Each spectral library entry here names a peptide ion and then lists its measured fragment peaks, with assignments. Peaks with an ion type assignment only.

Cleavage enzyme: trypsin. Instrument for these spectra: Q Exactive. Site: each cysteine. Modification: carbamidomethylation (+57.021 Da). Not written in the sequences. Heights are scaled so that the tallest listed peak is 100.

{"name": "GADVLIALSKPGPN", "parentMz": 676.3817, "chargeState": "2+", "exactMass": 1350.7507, "peak_list": [[101.07,8,"a2"],[127.09,3,"int(PG-CO)"],[129.07,15,"b2"],[155.08,9,"int(PG)"],[157.13,8,"int(IA-CO)"],[173.13,9,"int(LS-CO)"],[183.11,3,"int(LS-H2O)"],[185.13,8,"int(IA)"],[185.16,5,"int(VL-CO)"],[187.07,3,"int(AD)"],[199.18,16,"int(LI-CO)"],[201.12,8,"int(LS)"],[213.16,11,"int(VL)"],[216.10,21,"a3"],[216.13,22,"int(SK)"],[226.08,13,"b3-H2O"],[227.17,9,"int(LI)"],[230.11,40,"y2"],[244.09,82,"b3"],[287.13,16,"y3"],[298.21,8,"int(LIA)"],[315.17,23,"a4"],[343.16,20,"b4"],[367.16,18,"y4-NH3"],[384.19,100,"y4"],[428.25,10,"a5"],[456.24,9,"b5"],[512.28,17,"y5"],[599.31,6,"y6"],[712.39,7,"y7"],[783.43,15,"y8"],[896.53,5,"y9"]]}
Match probability: 99%

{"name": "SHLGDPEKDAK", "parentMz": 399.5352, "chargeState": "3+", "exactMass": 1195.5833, "peak_list": [[84.04,8,"imm. E-H2O"],[84.08,82,"imm. K-NH3"],[86.10,36,"imm. L/I"],[102.06,10,"imm. E"],[110.07,22,"imm. H"],[129.10,85,"y1-H2O"],[130.09,20,"y1-NH3"],[147.11,31,"y1"],[197.10,10,"a2"],[200.14,6,"y2-H2O"],[207.09,5,"b2-H2O"],[218.15,42,"y2"],[225.10,100,"b2"],[333.18,8,"y3"],[338.18,29,"b3"],[344.19,24,"y6 2+"],[355.20,6,"int(PEK)"],[423.20,5,"int(HLGD)"],[461.27,12,"y4"],[470.23,35,"int(DPEK)"],[510.23,38,"b5"],[687.37,12,"y6"]]}
Match probability: 99%